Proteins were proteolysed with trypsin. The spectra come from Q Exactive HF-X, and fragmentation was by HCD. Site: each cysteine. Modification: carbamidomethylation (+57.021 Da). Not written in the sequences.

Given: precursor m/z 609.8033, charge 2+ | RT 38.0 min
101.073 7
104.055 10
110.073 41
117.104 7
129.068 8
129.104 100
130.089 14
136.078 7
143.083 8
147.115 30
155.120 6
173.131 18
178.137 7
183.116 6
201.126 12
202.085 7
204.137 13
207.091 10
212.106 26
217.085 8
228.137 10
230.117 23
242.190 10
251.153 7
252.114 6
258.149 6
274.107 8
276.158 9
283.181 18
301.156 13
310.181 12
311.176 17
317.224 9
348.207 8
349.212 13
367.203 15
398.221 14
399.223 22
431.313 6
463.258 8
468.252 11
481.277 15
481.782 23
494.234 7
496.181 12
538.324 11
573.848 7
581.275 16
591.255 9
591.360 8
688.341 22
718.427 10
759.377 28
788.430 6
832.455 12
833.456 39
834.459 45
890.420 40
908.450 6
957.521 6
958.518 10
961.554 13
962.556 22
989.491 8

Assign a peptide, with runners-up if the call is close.
GATVMAGYTYGK (0.99)

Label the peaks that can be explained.
ion	m/z
a2	101.07
imm M	104.06
b2	129.07
y1-H2O	129.10
y1-NH3	130.09
imm Y	136.08
y1	147.12
y2	204.14
b3-H2O	212.11
b3	230.12
b4-H2O	311.18
y3	367.20
y4	468.25
y6	688.34
y7	759.38
y8	890.42
y9	989.49

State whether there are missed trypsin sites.
No missed cleavages.

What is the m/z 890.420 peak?
Identity of m/z 890.420: y8 - the last 8 residues (MAGYTYGK), charge 1+.

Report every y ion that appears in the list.
y1, y2, y3, y4, y6, y7, y8 and y9.